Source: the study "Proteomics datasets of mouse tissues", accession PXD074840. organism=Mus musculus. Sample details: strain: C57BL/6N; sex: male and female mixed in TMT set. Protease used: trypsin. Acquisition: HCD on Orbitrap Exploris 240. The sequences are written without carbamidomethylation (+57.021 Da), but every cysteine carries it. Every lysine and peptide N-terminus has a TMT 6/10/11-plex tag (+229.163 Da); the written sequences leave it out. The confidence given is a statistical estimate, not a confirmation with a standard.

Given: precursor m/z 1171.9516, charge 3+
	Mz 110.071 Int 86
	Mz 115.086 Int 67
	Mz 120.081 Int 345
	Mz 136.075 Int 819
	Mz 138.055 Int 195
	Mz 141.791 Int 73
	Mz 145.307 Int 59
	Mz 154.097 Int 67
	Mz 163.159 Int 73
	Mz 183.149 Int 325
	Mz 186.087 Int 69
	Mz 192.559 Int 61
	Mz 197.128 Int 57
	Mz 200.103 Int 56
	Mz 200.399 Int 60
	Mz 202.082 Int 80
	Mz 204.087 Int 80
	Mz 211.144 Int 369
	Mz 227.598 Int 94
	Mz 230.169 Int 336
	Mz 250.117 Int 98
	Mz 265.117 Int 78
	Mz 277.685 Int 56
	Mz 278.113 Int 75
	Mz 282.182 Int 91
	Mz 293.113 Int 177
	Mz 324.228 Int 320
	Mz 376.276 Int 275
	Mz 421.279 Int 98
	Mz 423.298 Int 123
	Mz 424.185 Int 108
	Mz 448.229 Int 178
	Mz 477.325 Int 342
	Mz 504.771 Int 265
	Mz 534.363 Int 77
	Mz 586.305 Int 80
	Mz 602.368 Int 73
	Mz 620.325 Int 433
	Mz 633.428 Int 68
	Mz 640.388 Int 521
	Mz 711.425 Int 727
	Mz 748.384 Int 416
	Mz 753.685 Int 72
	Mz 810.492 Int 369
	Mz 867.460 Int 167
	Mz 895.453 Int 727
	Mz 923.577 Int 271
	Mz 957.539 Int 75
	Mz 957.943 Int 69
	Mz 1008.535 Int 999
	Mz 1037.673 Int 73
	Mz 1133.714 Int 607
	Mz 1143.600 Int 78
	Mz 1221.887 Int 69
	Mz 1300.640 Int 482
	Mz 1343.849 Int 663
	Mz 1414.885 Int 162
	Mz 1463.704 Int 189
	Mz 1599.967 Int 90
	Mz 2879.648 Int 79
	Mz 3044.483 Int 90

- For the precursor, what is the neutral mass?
  Take the m/z, subtract 1.00728, multiply what remains by 3, and you get 3512.833 Da.

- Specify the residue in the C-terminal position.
  Lysine, K.

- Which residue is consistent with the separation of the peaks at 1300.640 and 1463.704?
  The observed gap, 163.064, agrees with the residue mass of tyrosine (Y), 163.063.

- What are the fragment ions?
  120.081 is imm F | 136.075 is imm Y | 183.149 is int(PL-CO) | 186.087 is int(GQ) | 200.103 is int(QA) | 202.082 is int(SN) | 211.144 is int(PL) | 230.169 is intact tag | 250.117 is int(NY-CO) | 265.117 is int(YT) | 278.113 is int(NY) | 282.182 is int(APL) | 293.113 is int(YE) | 324.228 is int(LPL) | 376.276 is y1 | 421.279 is int(PLPL) | 423.298 is int(PLLV) | 477.325 is y2 | 534.363 is int(PLPLL) | 620.325 is b4 | 640.388 is y3 | 711.425 is y4 | 748.384 is b5 | 810.492 is y5 | 867.460 is a6 | 895.453 is b6 | 923.577 is y6 | 1008.535 is b7 | 1133.714 is y8 | 1300.640 is b9 | 1343.849 is y10 | 1414.885 is y11 | 1463.704 is b10 | 1599.967 is y13

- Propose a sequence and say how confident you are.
  GFADQFLYEYSSNYGQAPLPLLVAYTK - 99%

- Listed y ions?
  y1, y2, y3, y4, y5, y6, y8, y10, y11 and y13.

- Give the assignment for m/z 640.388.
  m/z 640.388: y3, the last 3 residues (YTK), charge 1+.